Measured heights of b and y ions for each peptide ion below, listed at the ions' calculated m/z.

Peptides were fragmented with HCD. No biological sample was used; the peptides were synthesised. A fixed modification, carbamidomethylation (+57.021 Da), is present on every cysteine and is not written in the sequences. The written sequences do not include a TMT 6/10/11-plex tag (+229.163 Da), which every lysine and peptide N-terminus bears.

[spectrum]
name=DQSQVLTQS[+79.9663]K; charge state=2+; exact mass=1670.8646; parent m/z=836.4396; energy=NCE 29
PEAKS
{376.276, 100} y_1
{345.197, 95} b_1
{688.346, 73} b_4
{900.499, 65} b_6
{473.256, 45} b_2
{1199.623, 31} y_8
{1001.547, 29} b_7
{560.288, 25} b_3
{772.380, 24} y_4
{543.274, 15} y_2
{1129.605, 15} b_8
{885.464, 13} y_5
{984.533, 11} y_6
{1112.591, 7} y_7

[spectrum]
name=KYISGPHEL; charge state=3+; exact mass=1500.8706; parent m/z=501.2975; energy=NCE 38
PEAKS
{504.318, 100} b_5 2+
{475.807, 9} b_4 2+
{552.845, 8} b_6 2+
{375.749, 7} b_2 2+
{432.291, 4} b_3 2+
{621.374, 3} b_7 2+
{132.102, 2} y_1
{294.218, 2} b_1 2+

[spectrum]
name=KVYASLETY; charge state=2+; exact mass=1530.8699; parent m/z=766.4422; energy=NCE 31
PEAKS
{625.381, 100} b_7 2+
{675.905, 48} b_8 2+
{504.318, 33} b_5 2+
{560.860, 28} b_6 2+
{1249.756, 16} b_7
{283.129, 12} y_2
{1007.629, 10} b_5
{460.802, 9} b_4 2+
{182.081, 8} y_1
{920.597, 8} b_4
{1120.713, 8} b_6
{849.560, 6} b_3
{587.428, 5} b_1
{686.497, 4} b_2

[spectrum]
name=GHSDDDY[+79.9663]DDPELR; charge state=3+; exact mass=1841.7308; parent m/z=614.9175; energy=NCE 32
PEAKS
{514.298, 100} y_4
{428.685, 56} b_6 2+
{665.227, 50} b_9 2+
{371.172, 29} b_5 2+
{288.203, 28} y_2
{313.658, 27} b_4 2+
{175.119, 23} y_1
{424.251, 21} b_2
{607.714, 20} b_8 2+
{744.352, 18} y_6
{550.200, 16} b_7 2+
{626.310, 13} b_4
{629.325, 13} y_5
{987.382, 11} y_7
{257.653, 9} y_4 2+
{741.336, 9} b_5
{256.145, 7} b_3 2+
{511.283, 7} b_3
{212.629, 6} b_2 2+
{856.363, 6} b_6
{1102.409, 5} y_8

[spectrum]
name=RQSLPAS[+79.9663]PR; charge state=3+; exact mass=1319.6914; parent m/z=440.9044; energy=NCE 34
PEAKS
{272.172, 100} y_2
{175.119, 24} y_1
{406.253, 23} b_5 2+
{357.727, 17} b_4 2+
{301.185, 15} b_3 2+
{441.772, 12} b_6 2+
{714.446, 7} b_4
{193.639, 6} b_1 2+
{257.669, 4} b_2 2+
{386.271, 3} b_1
{601.362, 2} b_3
{607.260, 2} y_5
{304.134, 1} y_5 2+

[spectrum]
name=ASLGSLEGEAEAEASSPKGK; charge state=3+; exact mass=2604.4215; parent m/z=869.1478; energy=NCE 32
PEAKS
{444.308, 100} y_4 2+
{566.858, 100} y_7 2+
{301.207, 67} b_1
{487.824, 67} y_5 2+
{531.340, 67} y_6 2+
{666.898, 67} y_9 2+
{887.608, 67} y_4
{388.239, 33} b_2
{501.323, 33} b_3
{645.377, 33} b_5
{758.461, 33} b_6
{766.938, 33} y_11 2+
{859.970, 33} y_13 2+
{1073.568, 33} b_9

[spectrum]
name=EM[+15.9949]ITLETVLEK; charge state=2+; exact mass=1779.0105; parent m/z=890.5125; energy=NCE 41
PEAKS
{359.213, 100} b_1
{376.276, 90} y_1
{618.402, 54} y_3
{505.318, 47} y_2
{818.518, 24} y_5
{506.248, 21} b_2
{717.471, 21} y_4
{1060.645, 18} y_7
{947.561, 17} y_6
{1161.693, 11} y_8
{720.380, 10} b_4
{962.507, 7} b_6
{833.464, 5} b_5
{619.332, 4} b_3
{1063.554, 4} b_7
{1274.777, 3} y_9
{474.284, 1} y_6 2+

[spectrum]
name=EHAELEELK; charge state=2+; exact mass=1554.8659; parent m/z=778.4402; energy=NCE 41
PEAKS
{376.276, 100} y_1
{696.351, 91} b_4
{359.213, 86} b_1
{496.272, 84} b_2
{489.360, 72} y_2
{567.309, 48} b_3
{1067.521, 45} b_7
{747.445, 42} y_4
{618.402, 40} y_3
{860.529, 40} y_5
{989.572, 39} y_6
{938.478, 38} b_6
{1060.609, 32} y_7
{809.435, 25} b_5
{1197.668, 8} y_8
{599.337, 7} y_8 2+